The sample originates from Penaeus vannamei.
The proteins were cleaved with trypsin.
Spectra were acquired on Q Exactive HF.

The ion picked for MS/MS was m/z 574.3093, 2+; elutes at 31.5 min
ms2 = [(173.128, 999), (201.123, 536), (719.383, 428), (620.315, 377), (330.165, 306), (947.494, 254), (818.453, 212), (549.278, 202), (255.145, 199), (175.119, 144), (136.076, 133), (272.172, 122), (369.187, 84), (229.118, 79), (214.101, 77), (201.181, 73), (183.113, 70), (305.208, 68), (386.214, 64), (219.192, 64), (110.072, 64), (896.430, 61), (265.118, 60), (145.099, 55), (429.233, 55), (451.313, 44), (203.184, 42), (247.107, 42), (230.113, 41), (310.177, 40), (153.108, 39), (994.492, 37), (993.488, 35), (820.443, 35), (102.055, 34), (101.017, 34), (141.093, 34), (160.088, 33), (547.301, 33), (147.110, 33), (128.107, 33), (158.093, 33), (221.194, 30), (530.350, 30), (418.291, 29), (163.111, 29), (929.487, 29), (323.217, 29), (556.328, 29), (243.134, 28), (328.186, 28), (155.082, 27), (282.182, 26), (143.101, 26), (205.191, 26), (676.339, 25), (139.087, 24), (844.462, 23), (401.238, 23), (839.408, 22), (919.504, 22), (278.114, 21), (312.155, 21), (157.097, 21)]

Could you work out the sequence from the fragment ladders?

Neutral precursor mass: 1146.604 Da, from m/z 574.3093 at charge 2+.

y series read C-terminus first; origin at water plus a proton (19.018):
y1 175.119: +156.101 = R
y2 272.172: +97.053 = P
y3 386.214: +114.042 = N
y4 549.278: +163.064 = Y
y5 620.315: +71.037 = A
y6 719.383: +99.068 = V
y7 818.453: +99.070 = V
y8 947.494: +129.041 = E
Delta (MH+ - last y): 200.12 = possibly L/I + S, or T + V (order not shown)

b-ion ladder, read starting at the N-terminus, from a single proton (1.007):
b2 201.123: +200.116 = possibly L/I + S, or T + V (order not shown)
b3 330.165: +129.042 = E
b4 429.233: +99.068 = V

These steps get as far as <gap 200.116>EVVAYNPR, leaving the gaps open.

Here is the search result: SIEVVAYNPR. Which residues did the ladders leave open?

- SI: calculated 200.116, observed 200.116
The peptide's calculated mass is 1146.603 Da.

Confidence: 99%
Fragment matches: [(175.12, "y(1)"), (272.17, "y(2)"), (386.21, "y(3)"), (549.28, "y(4)"), (620.32, "y(5)"), (719.38, "y(6)"), (818.45, "y(7)"), (947.49, "y(8)"), (201.12, "b(2)"), (330.17, "b(3)"), (429.23, "b(4)"), (158.09, "y(1)-NH3"), (255.15, "y(2)-NH3"), (369.19, "y(3)-NH3"), (929.49, "y(8)-H2O"), (183.11, "b(2)-H2O"), (312.16, "b(3)-H2O"), (173.13, "a(2)"), (401.24, "a(4)"), (229.12, "int. EV"), (243.13, "int. IE"), (278.11, "int. YN"), (310.18, "int. EVV-H2O"), (328.19, "int. EVV"), (102.06, "imm E"), (136.08, "imm Y")]